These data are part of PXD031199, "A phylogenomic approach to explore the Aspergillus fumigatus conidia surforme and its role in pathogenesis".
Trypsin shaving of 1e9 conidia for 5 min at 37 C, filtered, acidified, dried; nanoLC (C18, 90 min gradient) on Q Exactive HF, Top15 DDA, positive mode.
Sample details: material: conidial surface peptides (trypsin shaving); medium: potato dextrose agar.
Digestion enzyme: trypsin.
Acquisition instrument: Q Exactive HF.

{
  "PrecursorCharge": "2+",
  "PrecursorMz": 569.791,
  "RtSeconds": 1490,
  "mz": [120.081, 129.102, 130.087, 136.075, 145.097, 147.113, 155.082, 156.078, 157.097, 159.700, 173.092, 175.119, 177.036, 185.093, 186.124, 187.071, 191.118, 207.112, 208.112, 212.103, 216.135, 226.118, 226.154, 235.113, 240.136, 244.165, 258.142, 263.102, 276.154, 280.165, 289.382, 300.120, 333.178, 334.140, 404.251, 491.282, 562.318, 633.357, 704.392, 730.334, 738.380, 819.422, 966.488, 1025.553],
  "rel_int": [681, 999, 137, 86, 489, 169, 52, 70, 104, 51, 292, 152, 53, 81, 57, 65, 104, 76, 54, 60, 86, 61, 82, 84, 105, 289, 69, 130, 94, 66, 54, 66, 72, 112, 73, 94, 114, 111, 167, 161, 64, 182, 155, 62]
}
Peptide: TAFDAAASKEK (confidence 0.99)
Share of listed intensity explained: 67%
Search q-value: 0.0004
Measured neutral mass: 1137.567 Da
Specificity: one end was not made by the enzyme
Ion assignments: y1 (147.113), y2 (276.154), y3 (404.251), y4 (491.282), y5 (562.318), y6 (633.357), y7 (704.392), y8 (819.422), y9 (966.488), b2 (173.092), y1-H2O (129.102), y1-NH3 (130.087), y2-H2O (258.142), b2-H2O (155.082), a2 (145.097), DA internal (187.071), SK internal (216.135), FD internal (263.102), AFD internal (334.140), imm. F (120.081)